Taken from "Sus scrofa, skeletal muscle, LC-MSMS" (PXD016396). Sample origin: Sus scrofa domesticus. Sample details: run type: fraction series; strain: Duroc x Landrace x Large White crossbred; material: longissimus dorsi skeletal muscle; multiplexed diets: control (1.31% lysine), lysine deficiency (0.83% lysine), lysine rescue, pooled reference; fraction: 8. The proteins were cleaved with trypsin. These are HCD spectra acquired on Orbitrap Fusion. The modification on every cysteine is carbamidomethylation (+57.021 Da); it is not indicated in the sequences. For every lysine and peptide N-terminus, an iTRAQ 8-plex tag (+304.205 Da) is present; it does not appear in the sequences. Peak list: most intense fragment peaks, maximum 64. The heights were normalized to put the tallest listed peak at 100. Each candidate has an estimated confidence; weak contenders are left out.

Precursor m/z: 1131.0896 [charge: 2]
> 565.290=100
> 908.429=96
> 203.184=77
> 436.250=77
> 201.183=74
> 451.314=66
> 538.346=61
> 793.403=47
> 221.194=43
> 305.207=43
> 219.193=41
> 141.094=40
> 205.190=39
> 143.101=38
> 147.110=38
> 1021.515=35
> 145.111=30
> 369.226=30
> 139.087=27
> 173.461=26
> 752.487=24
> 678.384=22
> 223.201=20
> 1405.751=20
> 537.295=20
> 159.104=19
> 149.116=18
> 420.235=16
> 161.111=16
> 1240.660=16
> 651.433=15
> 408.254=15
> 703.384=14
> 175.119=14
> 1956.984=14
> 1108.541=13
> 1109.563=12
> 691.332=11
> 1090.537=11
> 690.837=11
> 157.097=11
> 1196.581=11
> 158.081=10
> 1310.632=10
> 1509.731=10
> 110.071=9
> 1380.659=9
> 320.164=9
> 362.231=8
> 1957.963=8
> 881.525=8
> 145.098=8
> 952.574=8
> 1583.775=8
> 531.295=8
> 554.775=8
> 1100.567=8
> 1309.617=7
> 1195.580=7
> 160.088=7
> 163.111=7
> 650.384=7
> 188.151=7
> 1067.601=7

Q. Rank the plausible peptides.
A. MEIDDLSSNAETISK (0.99)

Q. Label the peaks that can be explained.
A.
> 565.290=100 b2
> 908.429=96 b5
> 203.184=77 ?
> 436.250=77 b1
> 201.183=74 ?
> 451.314=66 y1
> 538.346=61 y2
> 793.403=47 b4
> 221.194=43 ?
> 305.207=43 ?
> 219.193=41 ?
> 141.094=40 ?
> 205.190=39 ?
> 143.101=38 ?
> 147.110=38 ?
> 1021.515=35 b6
> 145.111=30 ?
> 369.226=30 ?
> 139.087=27 ?
> 173.461=26 ?
> 752.487=24 y4
> 678.384=22 b3
> 223.201=20 ?
> 1405.751=20 ?
> 537.295=20 a2
> 159.104=19 ?
> 149.116=18 ?
> 420.235=16 ?
> 161.111=16 ?
> 1240.660=16 y9
> 651.433=15 y3
> 408.254=15 a1
> 703.384=14 ?
> 175.119=14 ?
> 1956.984=14 ?
> 1108.541=13 b7
> 1109.563=12 ?
> 691.332=11 ?
> 1090.537=11 b7-H2O
> 690.837=11 ?
> 157.097=11 ?
> 1196.581=11 b8 iso1
> 158.081=10 ?
> 1310.632=10 ?
> 1509.731=10 ?
> 110.071=9 ?
> 1380.659=9 b10
> 320.164=9 ?
> 362.231=8 ?
> 1957.963=8 ?
> 881.525=8 y5
> 145.098=8 ?
> 952.574=8 y6
> 1583.775=8 y12
> 531.295=8 ?
> 554.775=8 ?
> 1100.567=8 ?
> 1309.617=7 b9
> 1195.580=7 b8
> 160.088=7 ?
> 163.111=7 ?
> 650.384=7 a3
> 188.151=7 ?
> 1067.601=7 ?

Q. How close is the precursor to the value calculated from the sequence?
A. Computed m/z 1131.0932, giving -3.2 ppm error.

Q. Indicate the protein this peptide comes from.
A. Myosin heavy chain 8 (MYH8, A0A8W4FM10), residues 1223 to 1237.

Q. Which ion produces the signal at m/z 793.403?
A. Identity of m/z 793.403: b4 - the first 4 residues (MEID), charge 1+.

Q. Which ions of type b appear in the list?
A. b1, b2, b3, b4, b5, b6, b7, b8, b9 and b10.